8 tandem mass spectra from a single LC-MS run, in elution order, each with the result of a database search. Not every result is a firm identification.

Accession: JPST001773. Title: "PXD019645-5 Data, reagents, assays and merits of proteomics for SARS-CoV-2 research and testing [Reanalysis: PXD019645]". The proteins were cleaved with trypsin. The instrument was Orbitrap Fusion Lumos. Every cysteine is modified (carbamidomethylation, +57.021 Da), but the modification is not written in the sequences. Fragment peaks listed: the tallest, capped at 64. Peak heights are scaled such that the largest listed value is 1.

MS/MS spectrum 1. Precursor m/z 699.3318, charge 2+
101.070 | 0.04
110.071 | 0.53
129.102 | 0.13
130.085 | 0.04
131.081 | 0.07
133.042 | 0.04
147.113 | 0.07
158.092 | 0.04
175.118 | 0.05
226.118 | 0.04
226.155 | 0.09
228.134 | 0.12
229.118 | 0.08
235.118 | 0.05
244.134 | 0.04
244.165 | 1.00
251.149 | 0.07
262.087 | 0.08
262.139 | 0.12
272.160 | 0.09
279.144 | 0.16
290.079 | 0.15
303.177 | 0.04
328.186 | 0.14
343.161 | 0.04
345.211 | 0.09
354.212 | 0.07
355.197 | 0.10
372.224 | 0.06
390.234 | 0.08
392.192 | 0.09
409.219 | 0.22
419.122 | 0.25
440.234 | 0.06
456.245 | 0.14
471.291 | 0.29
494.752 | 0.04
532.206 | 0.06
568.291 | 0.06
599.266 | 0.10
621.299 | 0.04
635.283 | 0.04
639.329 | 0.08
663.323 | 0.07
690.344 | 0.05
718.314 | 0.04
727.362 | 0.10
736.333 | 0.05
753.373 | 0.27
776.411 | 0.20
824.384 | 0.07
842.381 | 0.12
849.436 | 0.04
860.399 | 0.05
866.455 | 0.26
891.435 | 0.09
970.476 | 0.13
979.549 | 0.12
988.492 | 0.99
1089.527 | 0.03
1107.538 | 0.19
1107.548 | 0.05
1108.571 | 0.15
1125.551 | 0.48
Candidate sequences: {"CEELLNAQHQR": 0.99}
Modified residues: only the fixed ones | Elemental formula: C56H92N20O20S | Mass error: -1.9 ppm | Measured neutral mass: 1396.649 Da
Matched peaks: y1 = 175.118 | y2 = 303.177 | y3 = 440.234 | y4 = 568.291 | y5 = 639.329 | y6 = 753.373 | y7 = 866.455 | y9 = 1108.571 | b2 = 290.079 | b3 = 419.122 | b4 = 532.206 | y1-NH3 = 158.092 | y7-NH3 = 849.436 | a1 = 133.042 | a2 = 262.087 | Q immonium = 101.070 | H immonium = 110.071

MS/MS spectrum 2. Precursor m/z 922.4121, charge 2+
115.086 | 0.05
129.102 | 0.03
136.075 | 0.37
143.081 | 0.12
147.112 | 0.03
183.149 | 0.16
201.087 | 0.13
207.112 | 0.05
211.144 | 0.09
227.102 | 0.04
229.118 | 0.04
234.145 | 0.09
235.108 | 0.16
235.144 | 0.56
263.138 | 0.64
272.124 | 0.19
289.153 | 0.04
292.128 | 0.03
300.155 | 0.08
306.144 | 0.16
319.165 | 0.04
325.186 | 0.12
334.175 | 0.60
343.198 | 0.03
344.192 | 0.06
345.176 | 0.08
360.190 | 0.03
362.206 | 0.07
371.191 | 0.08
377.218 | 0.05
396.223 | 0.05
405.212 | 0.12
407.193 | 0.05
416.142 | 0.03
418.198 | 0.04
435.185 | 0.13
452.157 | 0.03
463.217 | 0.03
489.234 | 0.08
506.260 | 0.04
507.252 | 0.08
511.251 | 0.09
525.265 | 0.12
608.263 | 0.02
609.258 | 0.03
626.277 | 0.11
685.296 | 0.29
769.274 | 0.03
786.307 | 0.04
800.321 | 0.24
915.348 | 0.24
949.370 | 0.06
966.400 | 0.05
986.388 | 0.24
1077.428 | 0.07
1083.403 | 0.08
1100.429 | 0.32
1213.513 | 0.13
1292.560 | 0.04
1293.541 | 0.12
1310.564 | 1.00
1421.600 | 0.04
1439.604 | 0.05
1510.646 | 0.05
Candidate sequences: {"VYAAEPLNADDCYQSK": 0.99}
Modified residues: only the fixed ones | Elemental formula: C79H118N20O29S | Mass error: +0.1 ppm | Measured neutral mass: 1842.810 Da
Matched peaks: y1 = 147.112 | y2 = 234.145 | y3 = 362.206 | y4 = 525.265 | y5 = 685.296 | y6 = 800.321 | y7 = 915.348 | y8 = 986.388 | y9 = 1100.429 | y10 = 1213.513 | y11 = 1310.564 | y12 = 1439.604 | y13 = 1510.646 | b2 = 263.138 | b3 = 334.175 | b4 = 405.212 | y1-H2O = 129.102 | y3-H2O = 344.192 | y3-NH3 = 345.176 | y4-H2O = 507.252 | y9-NH3 = 1083.403 | y11-H2O = 1292.560 | y11-NH3 = 1293.541 | y12-H2O = 1421.600 | a2 = 235.144 | a4 = 377.218 | internal AA-CO = 115.086 | internal AA = 143.081 | internal PL-CO = 183.149 | internal AE = 201.087 | internal YA-CO = 207.112 | internal PL = 211.144 | internal EP = 227.102 | internal YA = 235.108 | internal AAE = 272.124 | internal YQ = 292.128 | internal YAA = 306.144 | internal PLN = 325.186 | internal PLNA = 396.223 | internal NADD = 416.142 | internal YAAE = 435.185 | internal CYQ = 452.157 | internal PLNAD = 511.251 | internal PLNADD = 626.277 | Y immonium = 136.075

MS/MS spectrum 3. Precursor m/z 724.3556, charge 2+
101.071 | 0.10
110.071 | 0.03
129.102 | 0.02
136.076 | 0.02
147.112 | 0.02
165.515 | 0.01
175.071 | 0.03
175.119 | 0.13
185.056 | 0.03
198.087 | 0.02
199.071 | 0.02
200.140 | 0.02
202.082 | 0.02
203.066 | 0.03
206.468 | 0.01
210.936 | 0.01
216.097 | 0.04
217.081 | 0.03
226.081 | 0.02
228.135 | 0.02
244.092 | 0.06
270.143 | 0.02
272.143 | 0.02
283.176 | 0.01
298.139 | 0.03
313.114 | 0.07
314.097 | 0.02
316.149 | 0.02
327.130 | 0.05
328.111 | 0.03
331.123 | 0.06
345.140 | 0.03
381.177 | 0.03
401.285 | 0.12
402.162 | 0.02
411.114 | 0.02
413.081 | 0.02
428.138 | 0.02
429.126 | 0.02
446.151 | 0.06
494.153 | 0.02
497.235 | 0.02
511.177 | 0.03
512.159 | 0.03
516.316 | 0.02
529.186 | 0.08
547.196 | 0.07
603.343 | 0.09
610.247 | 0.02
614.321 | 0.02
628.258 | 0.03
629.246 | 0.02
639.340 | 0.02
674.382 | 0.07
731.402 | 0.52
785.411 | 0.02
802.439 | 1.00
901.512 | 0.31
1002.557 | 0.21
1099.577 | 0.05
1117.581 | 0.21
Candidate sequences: {"DSQDTVAGASDLIR": 0.99}
Modified residues: none | Elemental formula: C58H98N18O25 | Mass error: +1.1 ppm | Measured neutral mass: 1446.697 Da
Matched peaks: y1 = 175.119 | y3 = 401.285 | y4 = 516.316 | y5 = 603.343 | y6 = 674.382 | y7 = 731.402 | y8 = 802.439 | y9 = 901.512 | y10 = 1002.557 | y11 = 1117.581 | b2 = 203.066 | b3 = 331.123 | b4 = 446.151 | b5 = 547.196 | y8-NH3 = 785.411 | y11-H2O = 1099.577 | y12-H2O 2+ = 614.321 | b2-H2O = 185.056 | b3-H2O = 313.114 | b3-NH3 = 314.097 | b4-H2O = 428.138 | b4-NH3 = 429.126 | b5-H2O = 529.186 | b6-H2O = 628.258 | b6-NH3 = 629.246 | a2 = 175.071 | internal SQ-H2O = 198.087 | internal DT-H2O = 199.071 | internal SQ = 216.097 | internal DT = 217.081 | internal VAG = 228.135 | internal QD = 244.092 | internal DTV-H2O = 298.139 | internal DTV = 316.149 | internal QDT-H2O = 327.130 | internal QDT = 345.140 | Q immonium = 101.071

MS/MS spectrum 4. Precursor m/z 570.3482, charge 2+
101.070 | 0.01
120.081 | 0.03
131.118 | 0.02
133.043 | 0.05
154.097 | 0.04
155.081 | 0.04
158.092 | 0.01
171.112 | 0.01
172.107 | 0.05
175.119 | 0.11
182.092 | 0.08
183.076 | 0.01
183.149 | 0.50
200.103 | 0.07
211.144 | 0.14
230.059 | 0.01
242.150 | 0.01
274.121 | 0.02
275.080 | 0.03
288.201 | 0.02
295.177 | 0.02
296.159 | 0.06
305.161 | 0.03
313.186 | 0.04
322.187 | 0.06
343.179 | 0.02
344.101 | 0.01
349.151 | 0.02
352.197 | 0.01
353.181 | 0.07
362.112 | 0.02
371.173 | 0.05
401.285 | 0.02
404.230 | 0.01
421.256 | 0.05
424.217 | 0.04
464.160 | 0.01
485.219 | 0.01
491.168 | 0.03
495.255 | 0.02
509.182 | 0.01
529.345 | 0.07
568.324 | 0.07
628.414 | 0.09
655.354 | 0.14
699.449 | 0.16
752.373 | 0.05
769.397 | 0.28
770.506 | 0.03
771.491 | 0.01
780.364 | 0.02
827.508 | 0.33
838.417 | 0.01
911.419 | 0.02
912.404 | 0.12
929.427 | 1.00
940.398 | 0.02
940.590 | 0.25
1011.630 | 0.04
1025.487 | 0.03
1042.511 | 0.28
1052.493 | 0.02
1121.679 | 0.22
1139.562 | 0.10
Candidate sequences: {"QALGAAVQLLR": 0.99}
Modified residues: none | Elemental formula: C50H90N16O14 | Mass error: -0.3 ppm | Measured neutral mass: 1138.682 Da
Matched peaks: y1 = 175.119 | y2 = 288.201 | y3 = 401.285 | y4 = 529.345 | y5 = 628.414 | y6 = 699.449 | y8 = 827.508 | y9 = 940.590 | y10 = 1011.630 | b2 = 200.103 | b3 = 313.186 | y1-NH3 = 158.092 | b2-H2O = 182.092 | b2-NH3 = 183.076 | b3-H2O = 295.177 | b3-NH3 = 296.159 | b4-H2O = 352.197 | b4-NH3 = 353.181 | b5-NH3 = 424.217 | b6-NH3 = 495.255 | a1 = 101.070 | a2 = 172.107 | internal ALG = 242.150

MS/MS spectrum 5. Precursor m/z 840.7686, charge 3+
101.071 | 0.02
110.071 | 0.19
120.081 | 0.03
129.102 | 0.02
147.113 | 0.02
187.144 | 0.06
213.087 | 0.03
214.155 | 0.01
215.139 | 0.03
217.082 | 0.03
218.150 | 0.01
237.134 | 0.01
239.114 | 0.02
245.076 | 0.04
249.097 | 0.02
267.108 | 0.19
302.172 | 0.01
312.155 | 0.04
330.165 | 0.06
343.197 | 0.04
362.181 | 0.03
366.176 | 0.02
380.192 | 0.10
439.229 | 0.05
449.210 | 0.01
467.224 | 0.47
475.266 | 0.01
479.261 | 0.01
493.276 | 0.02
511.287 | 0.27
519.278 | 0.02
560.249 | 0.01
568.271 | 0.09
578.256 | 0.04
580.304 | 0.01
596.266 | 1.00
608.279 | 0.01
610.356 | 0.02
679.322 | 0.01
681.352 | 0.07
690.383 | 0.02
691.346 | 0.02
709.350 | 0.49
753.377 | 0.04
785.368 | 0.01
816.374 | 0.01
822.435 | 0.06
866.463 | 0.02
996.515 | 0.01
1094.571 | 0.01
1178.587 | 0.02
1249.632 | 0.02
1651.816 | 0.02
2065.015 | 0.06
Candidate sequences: {"TIQIPEHLM(ox)AHASSANIGPFLEK": 0.60}
Measured neutral mass: 2519.284 Da
Matched peaks: y1 = 147.113 | y6 = 690.383 | y19 = 2065.015 | b2 = 215.139 | b3 = 343.197 | y1-H2O = 129.102 | y4-NH3 = 519.278 | b22-H2O 2+ = 1178.587 | a2 = 187.144 | Q immonium = 101.071 | H immonium = 110.071 | F immonium = 120.081

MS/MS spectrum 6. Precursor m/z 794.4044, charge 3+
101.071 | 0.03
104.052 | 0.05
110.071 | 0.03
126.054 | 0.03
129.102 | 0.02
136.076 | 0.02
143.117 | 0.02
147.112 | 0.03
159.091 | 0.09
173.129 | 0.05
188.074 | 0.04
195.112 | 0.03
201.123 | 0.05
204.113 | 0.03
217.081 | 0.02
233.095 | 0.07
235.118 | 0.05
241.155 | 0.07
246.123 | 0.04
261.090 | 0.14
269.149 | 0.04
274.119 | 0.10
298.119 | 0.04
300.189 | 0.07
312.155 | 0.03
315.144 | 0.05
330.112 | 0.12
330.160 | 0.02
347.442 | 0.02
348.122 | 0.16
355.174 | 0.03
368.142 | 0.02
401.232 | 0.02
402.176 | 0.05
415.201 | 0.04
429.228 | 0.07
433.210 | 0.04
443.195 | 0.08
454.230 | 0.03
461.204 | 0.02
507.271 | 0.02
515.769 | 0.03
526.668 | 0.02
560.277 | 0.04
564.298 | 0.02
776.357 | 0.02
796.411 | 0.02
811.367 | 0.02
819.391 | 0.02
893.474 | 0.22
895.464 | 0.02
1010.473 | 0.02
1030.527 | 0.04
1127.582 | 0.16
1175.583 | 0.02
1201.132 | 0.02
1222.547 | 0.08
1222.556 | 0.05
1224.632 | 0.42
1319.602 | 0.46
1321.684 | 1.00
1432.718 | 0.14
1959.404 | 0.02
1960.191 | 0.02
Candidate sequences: {"MESLVVSWQPPPHPTQISGYK": 0.99}
Modified residues: none | Elemental formula: C109H165N27O31S | Mass error: +1.2 ppm | Measured neutral mass: 2380.191 Da
Matched peaks: y1 = 147.112 | y4 = 454.230 | y7 = 796.411 | y8 = 893.474 | y9 = 1030.527 | y9 2+ = 515.769 | y10 = 1127.582 | y10 2+ = 564.298 | y11 = 1224.632 | y12 = 1321.684 | b2 = 261.090 | b3 = 348.122 | b4 = 461.204 | b5 = 560.277 | y1-H2O = 129.102 | y13-NH3 = 1432.718 | b3-H2O = 330.112 | b4-H2O = 443.195 | a2 = 233.095 | a4 = 433.210 | internal SL-CO = 173.129 | internal PP = 195.112 | internal SL = 201.123 | internal ES = 217.081 | internal PH = 235.118 | internal SW-CO = 246.123 | internal SW = 274.119 | internal SLV = 300.189 | internal WQ = 315.144 | internal SWQ = 402.176 | Q immonium = 101.071 | M immonium = 104.052 | H immonium = 110.071 | Y immonium = 136.076 | W immonium = 159.091

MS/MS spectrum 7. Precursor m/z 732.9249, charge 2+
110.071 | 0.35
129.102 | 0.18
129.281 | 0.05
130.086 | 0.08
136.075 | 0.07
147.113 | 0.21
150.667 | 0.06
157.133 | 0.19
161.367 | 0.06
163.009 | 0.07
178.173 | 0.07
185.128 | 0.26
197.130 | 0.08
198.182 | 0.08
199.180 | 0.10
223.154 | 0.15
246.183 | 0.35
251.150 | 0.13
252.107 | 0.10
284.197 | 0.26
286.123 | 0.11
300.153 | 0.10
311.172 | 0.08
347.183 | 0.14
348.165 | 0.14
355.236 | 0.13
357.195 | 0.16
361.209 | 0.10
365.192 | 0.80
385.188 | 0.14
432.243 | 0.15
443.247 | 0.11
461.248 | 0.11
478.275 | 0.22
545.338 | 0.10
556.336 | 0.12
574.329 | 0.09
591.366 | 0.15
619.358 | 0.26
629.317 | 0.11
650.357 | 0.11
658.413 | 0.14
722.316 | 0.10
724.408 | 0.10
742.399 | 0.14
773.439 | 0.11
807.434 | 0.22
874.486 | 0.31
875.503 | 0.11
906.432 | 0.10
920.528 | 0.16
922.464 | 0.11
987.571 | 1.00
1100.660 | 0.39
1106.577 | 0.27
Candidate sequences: {"LNHLLTDILADVK": 0.99}
Modified residues: none | Elemental formula: C66H113N17O20 | Mass error: +0.3 ppm | Measured neutral mass: 1463.835 Da
Matched peaks: y1 = 147.113 | y2 = 246.183 | y3 = 361.209 | y4 = 432.243 | y5 = 545.338 | y6 = 658.413 | y7 = 773.439 | y8 = 874.486 | y9 = 987.571 | y10 = 1100.660 | y11 2+ = 619.358 | b3 = 365.192 | b4 = 478.275 | b5 = 591.366 | b7 = 807.434 | b8 = 920.528 | y1-H2O = 129.102 | y1-NH3 = 130.086 | b3-H2O = 347.183 | b3-NH3 = 348.165 | b4-NH3 = 461.248 | b5-NH3 = 574.329 | parent-NH3 2+ = 724.408 | internal LA-CO = 157.133 | internal LA = 185.128 | internal HL-CO = 223.154 | internal HL = 251.150 | internal NH = 252.107 | internal LAD = 300.153 | internal LLTD = 443.247 | H immonium = 110.071

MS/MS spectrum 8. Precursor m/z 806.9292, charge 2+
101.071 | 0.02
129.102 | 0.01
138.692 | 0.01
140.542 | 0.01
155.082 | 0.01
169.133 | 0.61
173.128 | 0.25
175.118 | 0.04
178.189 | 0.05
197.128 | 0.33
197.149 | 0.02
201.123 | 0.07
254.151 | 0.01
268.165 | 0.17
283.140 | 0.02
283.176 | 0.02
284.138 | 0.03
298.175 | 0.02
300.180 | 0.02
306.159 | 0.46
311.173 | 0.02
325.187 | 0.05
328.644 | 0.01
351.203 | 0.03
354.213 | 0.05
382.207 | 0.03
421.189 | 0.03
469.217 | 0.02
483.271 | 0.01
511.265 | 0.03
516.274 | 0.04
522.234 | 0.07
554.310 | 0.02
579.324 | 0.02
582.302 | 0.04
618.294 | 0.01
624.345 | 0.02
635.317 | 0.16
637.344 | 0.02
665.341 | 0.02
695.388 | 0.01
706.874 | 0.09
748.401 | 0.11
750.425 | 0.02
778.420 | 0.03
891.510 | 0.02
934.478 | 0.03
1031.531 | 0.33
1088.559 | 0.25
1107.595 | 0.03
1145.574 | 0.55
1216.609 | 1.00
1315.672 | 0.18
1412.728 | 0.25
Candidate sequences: {"TVPVAGGPWLITDMR": 0.99}
Modified residues: none | Elemental formula: C73H117N19O20S | Mass error: -0.3 ppm | Measured neutral mass: 1611.844 Da
Matched peaks: y1 = 175.118 | y2 = 306.159 | y3 = 421.189 | y4 = 522.234 | y5 = 635.317 | y6 = 748.401 | y7 = 934.478 | y8 = 1031.531 | y8 2+ = 516.274 | y9 = 1088.559 | y10 = 1145.574 | y11 = 1216.609 | y12 = 1315.672 | y13 = 1412.728 | y13 2+ = 706.874 | b2 = 201.123 | b3 = 298.175 | y5-NH3 = 618.294 | a2 = 173.128 | internal GP = 155.082 | internal VP-CO = 169.133 | internal VP = 197.128 | internal PVA = 268.165 | internal AGGP = 283.140 | internal PW = 284.138 | internal PVAG = 325.187 | internal PVAGG = 382.207